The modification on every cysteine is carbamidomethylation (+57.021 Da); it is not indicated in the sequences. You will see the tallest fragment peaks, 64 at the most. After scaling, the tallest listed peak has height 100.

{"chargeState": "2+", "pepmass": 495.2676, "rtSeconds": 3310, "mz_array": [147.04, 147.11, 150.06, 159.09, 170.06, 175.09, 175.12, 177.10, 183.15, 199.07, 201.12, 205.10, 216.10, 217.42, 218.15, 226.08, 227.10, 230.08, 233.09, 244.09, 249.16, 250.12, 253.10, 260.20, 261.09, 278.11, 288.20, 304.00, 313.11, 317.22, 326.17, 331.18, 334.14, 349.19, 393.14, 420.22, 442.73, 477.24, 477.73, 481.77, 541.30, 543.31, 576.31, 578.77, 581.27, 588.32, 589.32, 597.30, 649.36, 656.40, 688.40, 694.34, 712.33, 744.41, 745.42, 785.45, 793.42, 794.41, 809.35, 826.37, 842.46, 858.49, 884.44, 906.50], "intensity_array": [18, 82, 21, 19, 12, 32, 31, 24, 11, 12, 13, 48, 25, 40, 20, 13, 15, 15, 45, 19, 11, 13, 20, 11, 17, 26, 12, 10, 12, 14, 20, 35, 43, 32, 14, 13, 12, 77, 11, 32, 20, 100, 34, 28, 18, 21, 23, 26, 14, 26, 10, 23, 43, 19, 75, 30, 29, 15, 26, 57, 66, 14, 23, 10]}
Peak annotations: 147.11 y1 +K, 218.15 y2 +A, 317.22 y3 +V, 543.31 y5 +PE, 656.40 y6 +L, 785.45 y7 +E, 842.46 y8 +G, 205.10 b2 +FG, 334.14 b3 +E, 201.12 y2-NH3, 177.10 a2, 326.17 internal PEV
First choice: FGELPEVAK 0.99
PTMs: none | Chemical formula: C46H72N10O14 | Monoisotopic mass: 988.5229 Da | Precursor mass error: -2.3 ppm | Explained intensity: 29% | Bonds covered: 7 of 8 | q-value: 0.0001 | Source protein: Ankyrin repeat, SAM and basic leucine zipper domain-containing protein 1 (ASZ1, Q8WMX8) | Position in protein: 340-348 | Neutral mass: 988.521 Da | Stretches of unproven order: P5-E6

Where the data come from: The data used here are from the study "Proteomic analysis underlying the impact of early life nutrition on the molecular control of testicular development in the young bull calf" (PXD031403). Organism of origin: Bos taurus. Conditions of this sample: material: testes parenchyma. Proteins were proteolysed with trypsin. Instrument: Q Exactive, HCD.